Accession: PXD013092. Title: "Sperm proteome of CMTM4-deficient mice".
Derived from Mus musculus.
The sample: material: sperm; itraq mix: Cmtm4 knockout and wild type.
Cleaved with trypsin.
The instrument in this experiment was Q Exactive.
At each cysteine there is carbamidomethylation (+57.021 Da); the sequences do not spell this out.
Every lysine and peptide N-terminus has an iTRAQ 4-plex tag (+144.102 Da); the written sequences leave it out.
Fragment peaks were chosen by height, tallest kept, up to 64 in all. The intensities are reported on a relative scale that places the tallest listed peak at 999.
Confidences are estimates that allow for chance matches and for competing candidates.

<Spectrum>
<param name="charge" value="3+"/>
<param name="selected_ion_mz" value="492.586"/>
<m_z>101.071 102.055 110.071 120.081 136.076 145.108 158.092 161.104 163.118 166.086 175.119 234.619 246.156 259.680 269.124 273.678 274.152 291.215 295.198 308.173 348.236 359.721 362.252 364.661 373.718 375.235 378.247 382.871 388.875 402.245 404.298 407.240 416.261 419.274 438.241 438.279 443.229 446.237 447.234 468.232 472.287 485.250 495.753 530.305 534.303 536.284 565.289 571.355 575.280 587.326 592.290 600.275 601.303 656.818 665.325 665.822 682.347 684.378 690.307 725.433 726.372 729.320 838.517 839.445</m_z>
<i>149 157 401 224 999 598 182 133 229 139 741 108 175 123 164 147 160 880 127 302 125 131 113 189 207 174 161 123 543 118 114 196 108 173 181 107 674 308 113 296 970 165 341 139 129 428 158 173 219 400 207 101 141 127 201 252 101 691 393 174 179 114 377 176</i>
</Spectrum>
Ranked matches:
  ATEEDSQVPSIR (firm, 98%)
Calculated monoisotopic mass: 1474.7385 Da
Share of listed intensity explained: 24%
Bond coverage: 7 of 11
Protein: Polypeptide N-acetylgalactosaminyltransferase 1 (Galnt1, O08912)
Protein's organism: Mus musculus
Fragment assignments: 175.119 = y1 +R, 375.235 = y3 +SI, 472.287 = y4 +P, 571.355 = y5 +V, 446.237 = b3 +ATE, 575.280 = b4 +E, 690.307 = b5 +D, 158.092 = y1-NH3, 101.071 = immonium Q, 102.055 = immonium E, 145.108 = whole tag